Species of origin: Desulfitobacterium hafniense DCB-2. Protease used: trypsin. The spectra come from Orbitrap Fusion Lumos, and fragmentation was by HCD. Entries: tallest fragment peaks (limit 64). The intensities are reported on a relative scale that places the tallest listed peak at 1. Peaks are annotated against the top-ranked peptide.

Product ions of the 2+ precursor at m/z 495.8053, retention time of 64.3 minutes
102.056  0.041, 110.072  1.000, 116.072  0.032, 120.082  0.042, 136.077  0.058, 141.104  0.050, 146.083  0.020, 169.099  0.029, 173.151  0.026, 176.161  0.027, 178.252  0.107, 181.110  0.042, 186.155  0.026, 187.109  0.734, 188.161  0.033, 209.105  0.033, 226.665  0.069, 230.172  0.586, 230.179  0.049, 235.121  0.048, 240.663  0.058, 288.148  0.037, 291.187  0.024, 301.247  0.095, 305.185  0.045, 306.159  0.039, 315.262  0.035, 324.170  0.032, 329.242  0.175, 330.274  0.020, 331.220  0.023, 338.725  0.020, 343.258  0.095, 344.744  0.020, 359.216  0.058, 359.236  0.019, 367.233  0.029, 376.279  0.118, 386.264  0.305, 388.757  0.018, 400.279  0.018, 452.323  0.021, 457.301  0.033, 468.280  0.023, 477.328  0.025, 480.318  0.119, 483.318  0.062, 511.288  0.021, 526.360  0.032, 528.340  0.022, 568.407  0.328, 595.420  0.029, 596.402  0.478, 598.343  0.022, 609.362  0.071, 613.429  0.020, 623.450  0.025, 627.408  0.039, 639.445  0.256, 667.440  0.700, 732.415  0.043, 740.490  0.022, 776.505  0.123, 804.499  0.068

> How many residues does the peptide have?
Its length is 8 residues.

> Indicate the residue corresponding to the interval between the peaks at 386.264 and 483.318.
The peaks are 97.054 apart, matching proline (P) with residue mass 97.053.

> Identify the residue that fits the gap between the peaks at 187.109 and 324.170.
The gap is 137.061, which matches histidine (H), residue mass 137.059.

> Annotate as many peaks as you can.
y2 +PA	187.109
y3 +H	324.170
b1 +[+229.1629]-V	329.242
b2 +G	386.264
b3 +P	483.318
b4 +I	596.402
b5 +A	667.440
b6 +H	804.499
y2-H2O	169.099
y3-H2O	306.159
a1	301.247
a4	568.407
a5	639.445
a6	776.505
internal AH-CO	181.110
internal AH	209.105
internal HP	235.121
imm(H)	110.072
intact tag	230.172

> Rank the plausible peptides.
1. [+229.1629]-VGPIAHPA, confident, 98%

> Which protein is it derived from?
Cys-tRNA(Pro)/Cys-tRNA(Cys) deacylase (Dhaf_4879, B8G0D7), residues 155 to 162.

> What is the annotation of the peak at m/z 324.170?
The ion at m/z 324.170 is y3, corresponding to the last 3 residues (HPA), charge 1+.